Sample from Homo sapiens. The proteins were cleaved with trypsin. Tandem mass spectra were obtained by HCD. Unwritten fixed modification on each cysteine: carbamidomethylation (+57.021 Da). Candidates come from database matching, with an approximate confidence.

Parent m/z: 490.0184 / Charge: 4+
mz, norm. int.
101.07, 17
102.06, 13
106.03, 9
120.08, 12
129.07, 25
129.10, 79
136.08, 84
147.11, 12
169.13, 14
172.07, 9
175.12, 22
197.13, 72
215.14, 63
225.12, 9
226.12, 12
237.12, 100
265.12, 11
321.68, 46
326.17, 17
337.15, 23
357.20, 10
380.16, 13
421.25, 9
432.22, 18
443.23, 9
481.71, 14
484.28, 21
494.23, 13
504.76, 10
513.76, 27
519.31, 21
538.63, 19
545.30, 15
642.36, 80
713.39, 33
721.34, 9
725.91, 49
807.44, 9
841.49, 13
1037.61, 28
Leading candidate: EITYGNNKPVKAPLQER
How sure: 99%
Calculated mass: 1956.0429 Da | Error: +0.8 ppm | From protein: Acrosin (ACR, P10323) | Order taken from the database: E1-T3, G5-K8, P9-V10, Q15-E16
Labelled peaks:
101.07	Q immonium
102.06	a1
136.08	Y immonium
169.13	internal PV-CO
172.07	internal GN
175.12	y1
197.13	internal PV
215.14	a2
225.12	b2-H2O
237.12	internal TY-CO
265.12	internal TY
321.68	y5²⁺
326.17	b3-H2O
357.20	y6²⁺
421.25	y7²⁺
432.22	y3
484.28	y13³⁺
519.31	y9²⁺
538.63	y14³⁺
545.30	y4
642.36	y5
713.39	y6
725.91	y13²⁺
807.44	y14²⁺
841.49	y7
1037.61	y9